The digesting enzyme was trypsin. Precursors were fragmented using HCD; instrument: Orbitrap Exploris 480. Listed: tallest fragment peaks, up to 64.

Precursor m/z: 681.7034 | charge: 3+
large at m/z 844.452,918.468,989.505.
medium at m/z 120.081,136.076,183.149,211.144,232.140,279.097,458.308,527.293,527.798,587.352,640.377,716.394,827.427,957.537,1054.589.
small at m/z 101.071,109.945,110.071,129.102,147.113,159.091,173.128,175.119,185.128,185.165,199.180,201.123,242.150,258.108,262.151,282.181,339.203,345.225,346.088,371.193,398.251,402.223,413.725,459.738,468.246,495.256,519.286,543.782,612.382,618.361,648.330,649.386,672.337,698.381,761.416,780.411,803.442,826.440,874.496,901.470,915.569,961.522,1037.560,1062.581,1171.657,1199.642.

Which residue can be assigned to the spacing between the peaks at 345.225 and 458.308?
Subtraction gives 113.083, which matches the residue mass of leucine or isoleucine (L/I) (113.084).

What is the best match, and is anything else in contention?
RLQEIYDAPIQEELIGR
Estimated probability: 0.99

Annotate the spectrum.
101.071 [immonium Q] | 136.076 [immonium Y] | 175.119 [y1] | 183.149 [int(PI-28)] | 211.144 [int(PI)] | 232.140 [y2] | 242.150 [int(LQ)] | 258.108 [int(QE)] | 279.097 [int(YD)] | 282.181 [int(API)] | 339.203 [int(PIQ)] | 345.225 [y3] | 371.193 [int(LQE)] | 398.251 [b3] | 402.223 [b6^2] | 413.725 [y7-18^2] | 458.308 [y4] | 459.738 [b7^2] | 468.246 [int(PIQE)] | 495.256 [b8^2] | 519.286 [y9-17^2] | 527.293 [b4] | 527.798 [y9^2] | 543.782 [b9^2] | 587.352 [y5] | 612.382 [a5] | 640.377 [b5] | 698.381 [y6-18] | 716.394 [y6] | 803.442 [b6] | 826.440 [y7-18] | 827.427 [y7-17] | 844.452 [y7] | 918.468 [b7] | 957.537 [y8] | 989.505 [b8] | 1037.560 [y9-17] | 1054.589 [y9] | 1199.642 [b10]